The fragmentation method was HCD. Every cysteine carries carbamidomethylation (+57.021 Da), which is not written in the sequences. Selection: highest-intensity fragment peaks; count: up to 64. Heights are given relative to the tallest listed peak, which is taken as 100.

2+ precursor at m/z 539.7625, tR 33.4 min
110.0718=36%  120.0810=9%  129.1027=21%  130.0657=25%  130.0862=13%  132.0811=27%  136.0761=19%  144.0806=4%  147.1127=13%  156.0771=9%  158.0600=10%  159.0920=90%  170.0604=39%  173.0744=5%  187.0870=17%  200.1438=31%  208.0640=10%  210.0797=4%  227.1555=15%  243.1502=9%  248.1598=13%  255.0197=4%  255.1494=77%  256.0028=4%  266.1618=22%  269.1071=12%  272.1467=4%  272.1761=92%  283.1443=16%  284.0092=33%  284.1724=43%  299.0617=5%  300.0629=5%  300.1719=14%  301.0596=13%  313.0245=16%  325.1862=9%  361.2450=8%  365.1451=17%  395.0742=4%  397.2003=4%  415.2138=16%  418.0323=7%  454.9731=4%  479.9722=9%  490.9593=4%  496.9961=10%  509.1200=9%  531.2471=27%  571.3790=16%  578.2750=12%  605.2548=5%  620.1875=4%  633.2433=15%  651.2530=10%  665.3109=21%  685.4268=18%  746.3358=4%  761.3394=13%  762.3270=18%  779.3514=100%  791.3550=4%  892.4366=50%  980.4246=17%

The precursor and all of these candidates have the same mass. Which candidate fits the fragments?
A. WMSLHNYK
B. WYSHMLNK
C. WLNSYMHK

WLNSYMHK, candidate C. Number of matched b and y ions: 2 for A, 2 for B and 8 for C.

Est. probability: 99%
Interpreted peaks: 110.0718 -> immonium H, 129.1027 -> y1-18, 130.0862 -> y1-17, 136.0761 -> immonium Y, 147.1127 -> y1, 159.0920 -> immonium W, 266.1618 -> y2-18, 269.1071 -> internal MH, 272.1761 -> a2, 284.1724 -> y2, 300.1719 -> b2, 365.1451 -> internal NSY, 397.2003 -> y3-18, 415.2138 -> y3, 531.2471 -> precursor-17(2+), 578.2750 -> y4, 665.3109 -> y5, 761.3394 -> y6-18, 762.3270 -> y6-17, 779.3514 -> y6, 892.4366 -> y7